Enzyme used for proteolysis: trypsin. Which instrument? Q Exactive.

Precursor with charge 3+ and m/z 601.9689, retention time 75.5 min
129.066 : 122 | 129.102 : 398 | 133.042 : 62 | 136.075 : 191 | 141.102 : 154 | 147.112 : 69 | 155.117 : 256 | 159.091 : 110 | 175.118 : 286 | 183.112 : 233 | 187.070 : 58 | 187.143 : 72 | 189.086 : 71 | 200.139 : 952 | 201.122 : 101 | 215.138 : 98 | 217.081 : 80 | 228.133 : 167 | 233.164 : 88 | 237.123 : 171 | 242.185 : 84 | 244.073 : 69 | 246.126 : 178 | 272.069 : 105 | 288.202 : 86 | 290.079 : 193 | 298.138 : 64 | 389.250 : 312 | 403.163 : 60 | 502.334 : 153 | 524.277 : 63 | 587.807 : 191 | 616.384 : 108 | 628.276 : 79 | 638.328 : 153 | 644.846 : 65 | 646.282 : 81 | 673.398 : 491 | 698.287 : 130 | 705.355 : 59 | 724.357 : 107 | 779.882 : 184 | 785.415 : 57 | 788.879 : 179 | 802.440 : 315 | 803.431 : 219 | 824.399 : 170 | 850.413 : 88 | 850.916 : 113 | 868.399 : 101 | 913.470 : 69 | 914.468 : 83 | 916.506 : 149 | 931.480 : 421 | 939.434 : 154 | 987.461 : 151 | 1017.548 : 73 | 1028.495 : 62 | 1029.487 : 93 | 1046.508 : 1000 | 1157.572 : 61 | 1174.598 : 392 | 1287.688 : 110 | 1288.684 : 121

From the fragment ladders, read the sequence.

Neutral mass 1802.885 Da (precursor m/z 601.9689, 3+).

With water plus a proton (19.018) as the starting point, the y ladder from the C-terminus reads:
y1 175.118: +156.100 = R
y2 288.202: +113.084 = L/I
y3 389.250: +101.048 = T
y4 502.334: +113.084 = L/I
y6 673.398: +171.064 = a gap that may be G + N (this step gives no order)
y7 802.440: +129.042 = E
y8 931.480: +129.040 = E
y9 1046.508: +115.028 = D
y10 1174.598: +128.090 = K
y11 1287.688: +113.090 = L/I
Between the last y ion and the whole peptide (MH+): 516.20 = an unread stretch

Partial sequence: [516.20]LKDEE[171.064]LTLR. L = Leu or Ile.

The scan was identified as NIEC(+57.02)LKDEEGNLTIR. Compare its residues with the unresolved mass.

516.20: NIEC(+57.02), 516.200 by calculation
171.064: GN, 171.064 by calculation
Peptide mass: 1802.883 Da (calculated).

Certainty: confident
Ion assignments:
175.118 → y1 +R
288.202 → y2 +I
389.250 → y3 +T
502.334 → y4 +L
673.398 → y6 +GN
802.440 → y7 +E
931.480 → y8 +E
1046.508 → y9 +D
1174.598 → y10 +K
587.807 → y10^2
1287.688 → y11 +L
724.357 → y12^2 +C(+57.02)
788.879 → y13^2 +E
228.133 → b2 +NI
785.415 → y7-NH3
913.470 → y8-H2O
1028.495 → y9-H2O
1029.487 → y9-NH3
1157.572 → y10-NH3
779.882 → y13-H2O^2
200.139 → a2
187.070 → internal EG
187.143 → internal LT-CO
215.138 → internal LT
242.185 → internal LK
272.069 → internal EC(+57.02)-H2O
290.079 → internal EC(+57.02)
403.163 → internal IEC(+57.02)
133.042 → C(cam) immonium
1288.684 → y11 13C